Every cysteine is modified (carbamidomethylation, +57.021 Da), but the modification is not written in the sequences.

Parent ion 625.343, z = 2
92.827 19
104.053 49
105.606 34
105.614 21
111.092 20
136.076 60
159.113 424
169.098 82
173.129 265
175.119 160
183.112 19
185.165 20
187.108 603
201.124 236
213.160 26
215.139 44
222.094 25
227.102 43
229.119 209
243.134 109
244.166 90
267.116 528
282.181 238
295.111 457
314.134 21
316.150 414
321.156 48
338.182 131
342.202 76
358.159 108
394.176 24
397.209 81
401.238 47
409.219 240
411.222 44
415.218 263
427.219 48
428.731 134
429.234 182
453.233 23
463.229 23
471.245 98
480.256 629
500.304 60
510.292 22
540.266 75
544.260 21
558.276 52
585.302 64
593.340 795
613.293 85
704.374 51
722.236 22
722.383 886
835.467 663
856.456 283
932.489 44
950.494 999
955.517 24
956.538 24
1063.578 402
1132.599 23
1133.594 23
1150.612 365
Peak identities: 175.119: y(1), 338.182: y(2), 409.219: y(3), 480.256: y(4), 593.340: y(5), 722.383: y(6), 835.467: y(7), 950.494: y(8), 1063.578: y(9), 1150.612: y(10), 187.108: b(2), 415.218: b(4), 321.156: y(2)-NH3, 463.229: y(4)-NH3, 704.374: y(6)-H2O, 932.489: y(8)-H2O, 1132.599: y(10)-H2O, 169.098: b(2)-H2O, 282.181: b(3)-H2O, 397.209: b(4)-H2O, 510.292: b(5)-H2O, 159.113: a(2), 173.129: int SL-CO, 183.112: int SL-H2O, 201.124: int SL, 215.139: int LE-CO, 229.119: int LD, 243.134: int LE, 316.150: int SLD, 342.202: int LDL, 358.159: int DLE, 429.234: int SLDL, 471.245: int LDLE, 136.076: immonium Y, 1133.594: y(10)-H2O M+1
Putative IDs: {"VSLDLEIAAYR": 0.99}
Molecular formula: C56H92N14O18 | Theoretical neutral mass: 1248.6714 Da | Backbone bonds with an ion: 10 of 10 | From protein: Lamin (PSYICH_LOCUS3194, A0A9P0CK42) | Location: 367-377 | Neutral mass: 1248.671 Da

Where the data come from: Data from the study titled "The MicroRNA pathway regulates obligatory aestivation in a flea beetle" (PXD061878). Species of origin: Psylliodes chrysocephalus. Conditions of this sample: material: whole body, adult females (pool of 4). The protein sample was treated with trypsin for digestion. Spectra were recorded on Q Exactive using HCD fragmentation.